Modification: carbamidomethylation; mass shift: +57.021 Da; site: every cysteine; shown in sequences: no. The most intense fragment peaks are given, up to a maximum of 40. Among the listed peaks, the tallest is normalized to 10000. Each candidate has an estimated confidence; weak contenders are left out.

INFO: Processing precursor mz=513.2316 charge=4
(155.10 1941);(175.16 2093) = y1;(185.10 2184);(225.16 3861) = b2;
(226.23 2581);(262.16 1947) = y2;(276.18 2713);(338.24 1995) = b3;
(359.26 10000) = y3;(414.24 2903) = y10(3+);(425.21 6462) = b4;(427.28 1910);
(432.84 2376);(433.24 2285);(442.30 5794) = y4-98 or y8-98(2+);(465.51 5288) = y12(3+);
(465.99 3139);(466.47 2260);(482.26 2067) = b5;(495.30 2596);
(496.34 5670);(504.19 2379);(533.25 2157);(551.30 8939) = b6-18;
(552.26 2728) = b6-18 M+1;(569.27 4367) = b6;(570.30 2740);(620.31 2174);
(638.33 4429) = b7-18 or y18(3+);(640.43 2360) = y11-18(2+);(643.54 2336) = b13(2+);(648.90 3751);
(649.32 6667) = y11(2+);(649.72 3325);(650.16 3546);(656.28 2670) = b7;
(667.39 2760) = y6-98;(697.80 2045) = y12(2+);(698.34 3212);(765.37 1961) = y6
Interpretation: HSLSGSSPGMKDTPQT[Phospho]PSR
Probability correct: 0.95
Runners-up: none
Modified residues: phosphorylation on T16
Formula: C80H133N26O33PS
Precursor mass error: -0.7 ppm
Intensity explained: 61%
Backbone bonds with an ion: 12 of 18
From protein: Serine/arginine repetitive matrix protein 2 (Srrm2, Q8BTI8)
Organism: Mus musculus
Order taken from the database: H1-S2, M10-T13, P14-T16

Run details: This sample is of Mus musculus origin. Experimental condition: strain: embryonic stem cells; material: nuclear extract; genotype: FLAG-BMAL1 expressing; treatment: anti-FLAG immunoprecipitation; extract: anti-FLAG pull-down, on-bead tryptic digest. Peptides were produced with trypsin as the protease. The instrument was LTQ Orbitrap, and the fragmentation method was HCD. MS2 resolution: low (0.5 m/z tolerance).